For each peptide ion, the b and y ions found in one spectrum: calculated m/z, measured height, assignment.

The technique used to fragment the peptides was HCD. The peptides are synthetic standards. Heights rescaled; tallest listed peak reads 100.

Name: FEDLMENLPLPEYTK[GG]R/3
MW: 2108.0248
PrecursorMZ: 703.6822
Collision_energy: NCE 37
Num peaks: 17
175.12 11 y1+
277.12 9 b2+
392.15 21 b3+
417.26 4 y2+
454.24 23 y6++
505.23 6 b4+
518.30 7 y3+
636.27 5 b5+
681.37 29 y4+
765.31 5 b6+
810.41 18 y5+
879.36 9 b7+
907.46 100 y6+
992.44 8 b8+
1020.55 9 y7+
1117.60 49 y8+
1230.68 2 y9+

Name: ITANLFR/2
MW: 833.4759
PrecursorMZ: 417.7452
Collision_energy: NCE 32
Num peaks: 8
175.12 19 y1+
215.14 14 b2+
322.19 9 y2+
400.22 4 b4+
435.27 9 y3+
549.31 25 y4+
620.35 100 y5+
721.40 95 y6+

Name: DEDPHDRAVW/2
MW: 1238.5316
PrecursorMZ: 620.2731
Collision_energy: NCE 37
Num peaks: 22
205.10 39 y1+
245.08 60 b2+
304.17 7 y2+
360.10 20 b3+
392.20 90 y6++
433.18 41 b7++
440.72 78 y7++
457.16 2 b4+
468.69 21 b8++
498.24 4 y8++
518.23 2 b9++
531.30 34 y4+
562.76 1 y9++
594.22 2 b5+
646.33 82 y5+
709.24 2 b6+
783.39 79 y6+
865.34 9 b7+
880.44 100 y7+
936.38 11 b8+
995.47 8 y8+
1035.45 5 b9+

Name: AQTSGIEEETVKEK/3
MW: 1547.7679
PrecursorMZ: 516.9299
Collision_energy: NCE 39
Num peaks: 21
147.11 25 y1+
200.10 85 b2+
276.16 48 y2+
301.15 10 b3+
302.69 5 y5++
367.21 1 y6++
404.25 100 y3+
431.73 2 y7++
496.25 10 y8++
503.32 36 y4+
552.79 5 y9++
581.30 12 y10++
604.37 54 y5+
624.82 9 y11++
675.34 2 y12++
733.41 44 y6+
862.45 51 y7+
991.49 87 y8+
1104.58 8 y9+
1161.60 15 y10+
1248.63 4 y11+

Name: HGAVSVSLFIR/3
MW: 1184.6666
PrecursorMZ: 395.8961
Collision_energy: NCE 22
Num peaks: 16
175.12 6 y1+
195.09 2 b2+
218.14 5 y3++
266.12 4 b3+
274.68 8 y4++
288.20 16 y2+
318.20 7 y5++
319.67 11 b7++
365.19 12 b4+
435.27 100 y3+
452.23 46 b5+
548.36 40 y4+
551.29 28 b6+
635.39 85 y5+
638.33 19 b7+
751.41 3 b8+

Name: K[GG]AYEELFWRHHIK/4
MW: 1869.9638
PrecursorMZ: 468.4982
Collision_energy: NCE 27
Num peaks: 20
147.11 11 y1+
199.13 2 y3++
260.20 12 y2+
314.18 37 b2+
379.55 4 y8+++
397.26 4 y3+
438.75 13 y6++
477.25 27 b3+
512.29 50 y7++
519.94 7 y11+++
534.31 4 y4+
568.83 38 y8++
606.29 8 b4+
633.35 79 y9++
697.87 100 y10++
735.33 11 b5+
779.40 18 y11++
814.92 5 y12++
848.41 3 b6+
1023.56 2 y7+

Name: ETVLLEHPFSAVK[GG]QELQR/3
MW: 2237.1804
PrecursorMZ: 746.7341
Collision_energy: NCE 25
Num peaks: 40
175.12 15 y1+
231.10 21 b2+
303.18 12 y2+
330.17 23 b3+
337.19 2 y5++
416.26 19 y3+
443.25 14 b4+
458.25 40 y6++
507.79 25 y7++
543.31 7 y8++
545.30 28 y4+
556.33 4 b5+
586.82 6 y9++
612.82 3 b11++
660.36 2 y10++
673.36 62 y5+
685.38 3 b6+
708.88 37 y11++
777.41 39 y12++
783.42 6 b13++
822.44 8 b7+
841.93 55 y13++
847.45 2 b14++
898.48 100 y14++
911.97 2 b15++
915.50 37 y6+
955.02 97 y15++
968.51 2 b16++
1004.55 59 y16++
1014.57 9 y7+
1032.54 2 b17++
1055.08 5 y17++
1066.56 2 b9+
1085.61 3 y8+
1153.59 3 b10+
1172.64 4 y9+
1224.63 9 b11+
1319.71 3 y10+
1323.69 13 b12+
1416.76 16 y11+